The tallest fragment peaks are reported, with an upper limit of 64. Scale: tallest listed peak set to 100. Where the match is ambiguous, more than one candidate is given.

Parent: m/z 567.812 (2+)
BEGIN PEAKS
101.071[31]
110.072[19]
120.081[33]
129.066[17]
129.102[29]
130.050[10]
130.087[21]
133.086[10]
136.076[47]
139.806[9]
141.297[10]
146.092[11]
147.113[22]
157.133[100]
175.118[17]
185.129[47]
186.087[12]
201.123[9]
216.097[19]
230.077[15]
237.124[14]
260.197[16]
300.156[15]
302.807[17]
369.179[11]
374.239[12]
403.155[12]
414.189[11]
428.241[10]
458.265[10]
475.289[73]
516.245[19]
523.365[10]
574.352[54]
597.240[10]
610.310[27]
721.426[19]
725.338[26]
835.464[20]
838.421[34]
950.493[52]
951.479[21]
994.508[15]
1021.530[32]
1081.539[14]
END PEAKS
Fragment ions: y1 = 147.113, y2 = 260.197, y3 = 374.239, y4 = 475.289, y5 = 574.352, y6 = 721.426, y7 = 835.464, y8 = 950.493, y9 = 1021.530, b2 = 185.129, b3 = 300.156, y1-H2O = 129.102, y1-NH3 = 130.087, y4-NH3 = 458.265, a2 = 157.133, internal VT = 201.123, internal TN = 216.097, internal DN = 230.077, imm F = 120.081
Assignment: LADNFVTNIK
How sure: confident
Monoisotopic mass: 1133.6081 Da
Backbone bonds with an ion: 9 of 9
Order taken from the database: none

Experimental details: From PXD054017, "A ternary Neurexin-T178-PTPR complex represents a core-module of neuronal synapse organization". Organisms in this study: Mus musculus and Rattus norvegicus. Proteolysis was carried out with trypsin.